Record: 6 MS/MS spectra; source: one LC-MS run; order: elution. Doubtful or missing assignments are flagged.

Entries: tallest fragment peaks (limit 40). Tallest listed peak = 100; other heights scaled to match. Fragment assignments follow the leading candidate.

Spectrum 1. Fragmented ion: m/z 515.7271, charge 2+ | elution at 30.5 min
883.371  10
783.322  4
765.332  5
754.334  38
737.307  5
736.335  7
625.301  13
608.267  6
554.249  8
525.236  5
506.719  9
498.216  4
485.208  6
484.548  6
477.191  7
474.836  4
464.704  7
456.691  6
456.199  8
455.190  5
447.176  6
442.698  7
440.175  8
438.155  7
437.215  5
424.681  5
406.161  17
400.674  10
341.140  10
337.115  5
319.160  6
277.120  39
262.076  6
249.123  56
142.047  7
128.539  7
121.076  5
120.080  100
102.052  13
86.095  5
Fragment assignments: none
Rank 1: no confident match

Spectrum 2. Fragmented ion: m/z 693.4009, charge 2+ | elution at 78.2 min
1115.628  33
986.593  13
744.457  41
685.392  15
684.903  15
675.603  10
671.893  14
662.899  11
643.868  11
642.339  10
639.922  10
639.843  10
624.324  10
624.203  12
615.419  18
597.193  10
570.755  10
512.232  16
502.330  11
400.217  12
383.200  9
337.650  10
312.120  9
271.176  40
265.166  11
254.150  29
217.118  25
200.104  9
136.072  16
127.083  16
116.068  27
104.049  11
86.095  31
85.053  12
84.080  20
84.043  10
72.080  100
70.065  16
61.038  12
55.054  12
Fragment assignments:
- y4, 502.33
- y5, 615.42
- y6, 744.46
- y8, 986.59
- y9, 1115.63
- y10^2, 643.87
- b2, 271.18
- b3, 400.22
- b5, 642.34
- b2-17, 254.15
- b4-17, 512.23
- b5-18, 624.32
- imm. V, 72.08
- imm. E-18, 84.04
- imm. L/I, 86.10
Rank 1: VK[+43.0058]EEIEITLLR (probable, 85%)
Explained intensity: 54%

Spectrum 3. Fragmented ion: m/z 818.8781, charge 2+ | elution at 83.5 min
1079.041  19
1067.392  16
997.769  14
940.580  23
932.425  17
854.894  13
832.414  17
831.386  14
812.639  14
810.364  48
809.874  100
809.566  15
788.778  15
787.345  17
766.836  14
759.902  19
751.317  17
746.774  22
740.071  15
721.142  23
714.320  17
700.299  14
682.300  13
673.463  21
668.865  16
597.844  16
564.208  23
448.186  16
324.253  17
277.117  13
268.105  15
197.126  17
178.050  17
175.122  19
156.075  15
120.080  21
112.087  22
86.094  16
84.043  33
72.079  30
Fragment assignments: none
Rank 1: not identified

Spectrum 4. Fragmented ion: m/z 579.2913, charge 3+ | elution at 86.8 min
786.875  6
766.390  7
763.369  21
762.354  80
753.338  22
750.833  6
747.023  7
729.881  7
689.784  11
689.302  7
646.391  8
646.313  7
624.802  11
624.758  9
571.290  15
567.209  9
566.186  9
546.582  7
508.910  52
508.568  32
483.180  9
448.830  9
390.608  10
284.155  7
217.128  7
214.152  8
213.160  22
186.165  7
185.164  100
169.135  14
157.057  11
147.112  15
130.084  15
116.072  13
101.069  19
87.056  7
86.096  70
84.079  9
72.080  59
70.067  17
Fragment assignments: none
Rank 1: unknown

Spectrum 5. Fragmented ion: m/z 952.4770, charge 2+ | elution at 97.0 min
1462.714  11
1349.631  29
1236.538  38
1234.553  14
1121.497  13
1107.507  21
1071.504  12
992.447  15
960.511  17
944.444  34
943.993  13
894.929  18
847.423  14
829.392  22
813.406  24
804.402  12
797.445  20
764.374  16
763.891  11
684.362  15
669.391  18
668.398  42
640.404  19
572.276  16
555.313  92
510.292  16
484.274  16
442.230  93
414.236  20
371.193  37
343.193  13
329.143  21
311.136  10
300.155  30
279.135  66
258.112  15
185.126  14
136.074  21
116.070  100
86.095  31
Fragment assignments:
- y1, 116.07
- y2, 279.14
- y5, 572.28
- y9, 944.44
- y10, 1107.51
- y11, 1236.54
- y12, 1349.63
- y13, 1462.71
- b2, 185.13
- b3, 300.16
- b4, 371.19
- b5, 442.23
- b6, 555.31
- b7, 668.40
- b8, 797.45
- b9, 960.51
- b15^2, 763.89
- b16^2, 813.41
- b17^2, 894.93
- b16-18^2, 804.40
- a5, 414.24
- a7, 640.40
- imm. L/I, 86.10
- imm. Y, 136.07
Rank 1: ALDAALLEYGDSLGHVYP (secure, 99%)
Explained intensity: 77%; Specificity: one end was not made by the enzyme

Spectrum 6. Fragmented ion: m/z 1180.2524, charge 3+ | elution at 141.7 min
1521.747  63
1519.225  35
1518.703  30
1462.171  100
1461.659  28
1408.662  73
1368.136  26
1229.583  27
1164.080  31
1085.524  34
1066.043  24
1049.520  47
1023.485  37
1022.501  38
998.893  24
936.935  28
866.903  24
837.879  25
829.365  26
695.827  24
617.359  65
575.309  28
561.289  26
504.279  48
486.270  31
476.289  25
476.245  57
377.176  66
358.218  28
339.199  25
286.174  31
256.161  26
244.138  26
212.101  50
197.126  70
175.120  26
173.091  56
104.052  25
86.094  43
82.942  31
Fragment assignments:
- y1, 175.12
- y3, 377.18
- y4, 476.25
- y5, 575.31
- y9, 1022.50
- y13, 1408.66
- y14, 1521.75
- y26^2, 1461.66
- b2, 173.09
- b3, 286.17
- b5, 504.28
- b6, 617.36
- y13-18^2, 695.83
- b4-18, 339.20
- b5-18, 486.27
- internal PV, 197.13
- internal PN, 212.10
- internal ALA, 256.16
- imm. L/I, 86.09
- imm. M, 104.05
Rank 1: TALAFLGMNYMDLPNPVFIGDTLSQTMVVSDR, carrying a sodium ion in place of a proton (+21.982 Da) at an undetermined site (uncertain, 40%)

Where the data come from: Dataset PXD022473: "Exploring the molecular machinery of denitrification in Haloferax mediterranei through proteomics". The sample comes from Haloferax mediterranei ATCC 33500. The study characterises the membrane proteome of the haloarchaeon Haloferax mediterranei grown anaerobically with nitrate (denitrifying conditions). Membranes were solubilised with Triton X-100 into micelles, which were enriched for denitrification enzymes by two anion-exchange chromatography steps, and the crude extract and eluates were analysed by LC-MS/MS. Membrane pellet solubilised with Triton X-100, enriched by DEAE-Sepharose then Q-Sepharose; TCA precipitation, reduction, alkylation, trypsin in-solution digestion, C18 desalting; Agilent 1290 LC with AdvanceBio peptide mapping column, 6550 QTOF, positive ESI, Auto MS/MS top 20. enzyme=trypsin. Peptides were fragmented with CID.